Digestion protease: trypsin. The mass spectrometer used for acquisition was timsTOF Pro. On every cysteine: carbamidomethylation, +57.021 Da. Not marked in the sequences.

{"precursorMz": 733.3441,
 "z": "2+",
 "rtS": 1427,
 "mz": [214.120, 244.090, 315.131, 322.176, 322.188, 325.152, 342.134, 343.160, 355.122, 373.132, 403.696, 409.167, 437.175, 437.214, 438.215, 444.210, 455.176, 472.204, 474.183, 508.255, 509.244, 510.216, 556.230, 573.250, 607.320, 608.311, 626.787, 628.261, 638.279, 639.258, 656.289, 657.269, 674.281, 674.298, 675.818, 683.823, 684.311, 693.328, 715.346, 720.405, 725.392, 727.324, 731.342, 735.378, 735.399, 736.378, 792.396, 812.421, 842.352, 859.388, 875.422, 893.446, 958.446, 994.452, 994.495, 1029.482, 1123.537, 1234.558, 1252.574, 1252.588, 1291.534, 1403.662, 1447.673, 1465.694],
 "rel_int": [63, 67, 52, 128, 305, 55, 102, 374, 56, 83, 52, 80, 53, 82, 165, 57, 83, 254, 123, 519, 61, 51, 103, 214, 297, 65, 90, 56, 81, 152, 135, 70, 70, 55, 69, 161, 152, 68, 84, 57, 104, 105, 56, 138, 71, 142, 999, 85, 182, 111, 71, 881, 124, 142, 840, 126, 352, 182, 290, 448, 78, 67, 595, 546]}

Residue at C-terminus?
It is arginine (R).

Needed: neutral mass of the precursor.
1464.674 Da. Working: subtract the proton mass 1.00728 from the m/z, then multiply by 2.

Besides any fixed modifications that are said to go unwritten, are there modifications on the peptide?
Negative.

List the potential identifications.
1) VNEETTGQVADFR (confident)

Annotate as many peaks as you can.
214.120: b2, 322.188: y2, 325.152: b3-H2O, 343.160: b3, 355.122: internal NEE-H2O, 373.132: internal NEE, 437.214: y3, 444.210: a4, 455.176: b4-NH3, 472.204: b4, 474.183: internal NEET, 508.255: y4, 556.230: b5-NH3, 573.250: b5, 607.320: y5, 626.787: y11++, 656.289: b6-H2O, 657.269: b6-NH3, 674.298: b6, 735.378: y6, 792.396: y7, 842.352: b8-NH3, 893.446: y8, 958.446: b9, 994.495: y9, 1029.482: b10, 1123.537: y10, 1234.558: y11-H2O, 1252.574: y11, 1465.694: prec